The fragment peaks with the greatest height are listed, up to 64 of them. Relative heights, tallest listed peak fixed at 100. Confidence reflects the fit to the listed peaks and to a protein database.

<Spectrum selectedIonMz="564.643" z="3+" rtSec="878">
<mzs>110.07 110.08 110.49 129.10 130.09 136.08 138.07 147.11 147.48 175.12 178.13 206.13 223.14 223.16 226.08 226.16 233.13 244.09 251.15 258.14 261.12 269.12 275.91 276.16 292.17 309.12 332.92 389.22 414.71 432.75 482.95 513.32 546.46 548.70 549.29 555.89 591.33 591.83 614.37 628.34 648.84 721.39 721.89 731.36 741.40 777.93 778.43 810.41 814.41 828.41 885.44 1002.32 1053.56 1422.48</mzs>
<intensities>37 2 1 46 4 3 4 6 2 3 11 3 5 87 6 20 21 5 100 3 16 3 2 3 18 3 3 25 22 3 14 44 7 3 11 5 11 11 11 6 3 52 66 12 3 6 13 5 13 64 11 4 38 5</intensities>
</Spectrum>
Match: HLPYKPKPPQETEK
Confidence: firm
Molecular formula: C78H122N20O22; Calculated mass: 1690.9043 Da; Share of listed intensity explained: 78%; From protein: RNA-binding protein NOB1 (NOB1, Q9ULX3); Organism: Homo sapiens; Neutral mass: 1690.907 Da
Assignments: b2 (251.15), a2 (223.16), y12++ iso1 (721.89), y7 (828.41), y12++ (721.39), y1-H2O (129.10), y9 (1053.56), imm(H) (110.07), internal PYK (389.22), y7++ (414.71), internal PY-CO (233.13), internal KP (226.16), internal YK (292.17), internal PY (261.12), y6 (731.36), y10++ iso1 (591.83), y10++ (591.33), internal PYKPK (614.37), y13++ (777.93), y1 (147.11), y7-H2O (810.41), y1-NH3 (130.09), y2 (276.16), imm(Y) (136.08), y2-H2O (258.14), b7++ (432.75)

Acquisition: The sample originates from Homo sapiens. These are HCD spectra.